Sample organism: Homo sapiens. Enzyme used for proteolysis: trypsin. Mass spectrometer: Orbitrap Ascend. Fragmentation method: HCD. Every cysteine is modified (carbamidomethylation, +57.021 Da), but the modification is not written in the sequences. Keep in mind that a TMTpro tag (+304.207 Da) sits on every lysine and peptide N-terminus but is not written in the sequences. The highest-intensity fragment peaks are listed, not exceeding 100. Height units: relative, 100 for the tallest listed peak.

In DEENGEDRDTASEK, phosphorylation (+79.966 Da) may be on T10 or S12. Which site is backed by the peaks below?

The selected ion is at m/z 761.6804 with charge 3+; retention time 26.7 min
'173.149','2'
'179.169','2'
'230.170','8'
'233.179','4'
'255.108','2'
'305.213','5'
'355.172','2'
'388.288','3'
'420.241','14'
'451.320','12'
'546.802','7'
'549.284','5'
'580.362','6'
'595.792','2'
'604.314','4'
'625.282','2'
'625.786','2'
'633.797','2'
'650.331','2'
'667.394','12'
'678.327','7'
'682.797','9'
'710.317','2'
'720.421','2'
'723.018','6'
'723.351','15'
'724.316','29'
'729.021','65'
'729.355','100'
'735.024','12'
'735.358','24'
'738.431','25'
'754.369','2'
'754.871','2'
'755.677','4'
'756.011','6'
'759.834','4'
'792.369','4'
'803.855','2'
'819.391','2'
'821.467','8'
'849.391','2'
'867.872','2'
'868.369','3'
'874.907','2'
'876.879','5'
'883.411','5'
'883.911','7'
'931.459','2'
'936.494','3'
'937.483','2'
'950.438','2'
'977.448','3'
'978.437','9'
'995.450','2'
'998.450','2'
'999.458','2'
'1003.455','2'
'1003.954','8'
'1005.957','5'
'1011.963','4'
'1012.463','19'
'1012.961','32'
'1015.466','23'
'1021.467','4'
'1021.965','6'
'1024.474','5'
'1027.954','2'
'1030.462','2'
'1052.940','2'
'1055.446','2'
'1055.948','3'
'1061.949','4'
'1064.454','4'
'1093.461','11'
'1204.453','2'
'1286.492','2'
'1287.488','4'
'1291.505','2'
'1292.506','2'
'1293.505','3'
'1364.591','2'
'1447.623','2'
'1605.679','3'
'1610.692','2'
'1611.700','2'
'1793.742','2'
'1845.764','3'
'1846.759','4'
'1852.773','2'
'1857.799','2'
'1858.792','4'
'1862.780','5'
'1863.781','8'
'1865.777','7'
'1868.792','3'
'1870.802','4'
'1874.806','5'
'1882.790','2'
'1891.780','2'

With the modification on T10 there is a fit to y3 at 667.394 and y4 at 738.431; with it on S12 there is not. Site assignment: T10 (DEENGEDRDT[Phospho]ASEK).

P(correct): 0.99
Annotated peaks:
m/z 305.213: cleaved tag
m/z 420.241: b1
m/z 451.320: y1
m/z 546.802: y7-H3PO4²⁺
m/z 549.284: b2
m/z 580.362: y2
m/z 595.792: y7²⁺
m/z 604.314: y8-H3PO4²⁺
m/z 625.282: b8²⁺
m/z 625.786: b8²⁺ 13C
m/z 650.331: a3
m/z 667.394: y3
m/z 678.327: b3
m/z 682.797: b9²⁺
m/z 720.421: y4-H2O
m/z 724.316: b10-H3PO4²⁺
m/z 729.021: precursor-H3PO4³⁺
m/z 729.355: precursor-H3PO4³⁺ 13C
m/z 738.431: y4
m/z 754.369: y11-H3PO4²⁺
m/z 754.871: y11-H3PO4²⁺ 13C
m/z 755.677: precursor-H2O³⁺
m/z 756.011: precursor-NH3³⁺
m/z 759.834: b11-H3PO4²⁺
m/z 792.369: b4
m/z 821.467: y5-H3PO4
m/z 849.391: b5
m/z 867.872: y12²⁺
m/z 868.369: y12²⁺ 13C
m/z 883.411: y13-H3PO4²⁺
m/z 883.911: y13-H3PO4²⁺ 13C
m/z 936.494: y6-H3PO4
m/z 950.438: a6
m/z 978.437: b6
m/z 1093.461: b7
m/z 1364.591: b9
m/z 1447.623: b10-H3PO4
m/z 1846.759: y13-NH3
m/z 1863.781: y13